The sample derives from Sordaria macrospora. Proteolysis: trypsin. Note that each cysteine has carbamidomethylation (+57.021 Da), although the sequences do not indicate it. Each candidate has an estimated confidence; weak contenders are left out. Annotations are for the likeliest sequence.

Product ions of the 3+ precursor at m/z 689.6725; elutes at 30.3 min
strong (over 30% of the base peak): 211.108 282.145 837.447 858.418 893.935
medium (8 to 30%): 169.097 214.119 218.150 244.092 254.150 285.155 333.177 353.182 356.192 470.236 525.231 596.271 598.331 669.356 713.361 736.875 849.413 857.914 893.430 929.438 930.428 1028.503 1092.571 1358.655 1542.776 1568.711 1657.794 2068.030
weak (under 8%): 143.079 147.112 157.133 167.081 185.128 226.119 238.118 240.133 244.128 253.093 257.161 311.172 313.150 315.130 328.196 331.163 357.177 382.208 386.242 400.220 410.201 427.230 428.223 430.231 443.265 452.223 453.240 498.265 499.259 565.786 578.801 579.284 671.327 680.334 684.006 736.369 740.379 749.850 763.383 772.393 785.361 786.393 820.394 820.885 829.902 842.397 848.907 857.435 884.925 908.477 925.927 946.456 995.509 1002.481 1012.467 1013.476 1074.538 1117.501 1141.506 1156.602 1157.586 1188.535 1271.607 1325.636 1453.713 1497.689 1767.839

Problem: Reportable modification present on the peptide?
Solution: Yes, modified as follows: oxidation on M12.

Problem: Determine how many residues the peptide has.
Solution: 24 residues in total.

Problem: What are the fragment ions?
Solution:
ion	m/z
y1	147.11
b3	214.12
y2	218.15
a4	257.16
b4	285.16
a5	328.20
b5	356.19
y4	386.24
b6	427.23
y5	443.27
b7	498.27
y7	669.36
parent-NH3+++	684.01
y16++	749.85
y9	837.45
y10	908.48
y11	995.51
y12-H2O	1074.54
y12	1092.57

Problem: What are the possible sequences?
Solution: AAAAAAAATTGM(ox)PSAPAPEGPAAK, probability 90%

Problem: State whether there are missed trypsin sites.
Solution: None.

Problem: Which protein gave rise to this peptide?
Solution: type I protein arginine methyltransferase (SMACR_02391, A0A8S8ZPJ7), residues 213 to 236.

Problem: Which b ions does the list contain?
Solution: b3, b4, b5, b6 and b7.